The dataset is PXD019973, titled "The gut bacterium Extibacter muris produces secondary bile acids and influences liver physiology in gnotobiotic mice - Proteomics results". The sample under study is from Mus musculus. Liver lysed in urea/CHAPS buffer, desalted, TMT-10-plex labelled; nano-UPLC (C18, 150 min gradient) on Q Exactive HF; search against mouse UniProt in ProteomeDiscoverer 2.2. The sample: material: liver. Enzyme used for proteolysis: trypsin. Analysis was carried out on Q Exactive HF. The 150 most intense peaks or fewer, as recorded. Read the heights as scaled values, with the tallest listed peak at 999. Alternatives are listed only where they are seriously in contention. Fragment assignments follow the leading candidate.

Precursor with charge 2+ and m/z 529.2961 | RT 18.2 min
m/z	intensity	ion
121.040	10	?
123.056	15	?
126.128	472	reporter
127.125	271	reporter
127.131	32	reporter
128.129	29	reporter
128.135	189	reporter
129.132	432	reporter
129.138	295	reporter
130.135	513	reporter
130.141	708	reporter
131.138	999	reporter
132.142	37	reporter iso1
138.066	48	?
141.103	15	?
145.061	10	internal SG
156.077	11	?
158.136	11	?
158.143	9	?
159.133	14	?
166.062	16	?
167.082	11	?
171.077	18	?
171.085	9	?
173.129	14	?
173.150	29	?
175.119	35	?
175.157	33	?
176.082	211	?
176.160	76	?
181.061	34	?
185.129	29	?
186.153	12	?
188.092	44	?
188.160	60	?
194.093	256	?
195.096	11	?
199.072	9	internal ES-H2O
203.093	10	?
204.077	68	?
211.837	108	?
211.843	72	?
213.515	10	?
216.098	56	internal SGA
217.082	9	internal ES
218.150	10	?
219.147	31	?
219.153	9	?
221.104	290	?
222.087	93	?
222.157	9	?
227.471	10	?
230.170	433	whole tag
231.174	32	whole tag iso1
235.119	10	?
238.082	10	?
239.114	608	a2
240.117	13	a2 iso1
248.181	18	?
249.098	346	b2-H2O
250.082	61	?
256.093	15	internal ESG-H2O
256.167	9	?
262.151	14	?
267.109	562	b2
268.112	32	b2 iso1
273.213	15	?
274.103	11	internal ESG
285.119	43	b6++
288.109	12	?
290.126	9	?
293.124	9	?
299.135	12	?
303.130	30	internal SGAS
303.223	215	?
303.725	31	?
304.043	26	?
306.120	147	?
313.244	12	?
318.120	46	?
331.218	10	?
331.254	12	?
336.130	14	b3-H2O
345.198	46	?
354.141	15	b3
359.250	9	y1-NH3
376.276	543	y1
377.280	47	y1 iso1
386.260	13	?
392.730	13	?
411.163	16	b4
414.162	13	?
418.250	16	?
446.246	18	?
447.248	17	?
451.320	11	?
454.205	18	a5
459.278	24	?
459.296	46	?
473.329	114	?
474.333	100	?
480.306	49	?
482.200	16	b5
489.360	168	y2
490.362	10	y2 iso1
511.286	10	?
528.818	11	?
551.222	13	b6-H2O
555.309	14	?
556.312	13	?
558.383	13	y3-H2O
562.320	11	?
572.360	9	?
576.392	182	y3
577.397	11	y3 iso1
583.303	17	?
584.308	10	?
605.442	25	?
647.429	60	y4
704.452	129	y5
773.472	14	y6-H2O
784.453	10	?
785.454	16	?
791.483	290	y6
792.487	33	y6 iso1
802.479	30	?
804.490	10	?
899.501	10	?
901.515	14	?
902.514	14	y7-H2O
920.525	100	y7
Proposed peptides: {"HESGASIK(+229.16)": "99%"}
Modifications: a TMT 6/10/11-plex tag on K8; Calculated mass: 1056.5767 Da; Precursor error: +0.9 ppm; Measured neutral mass: 1056.578 Da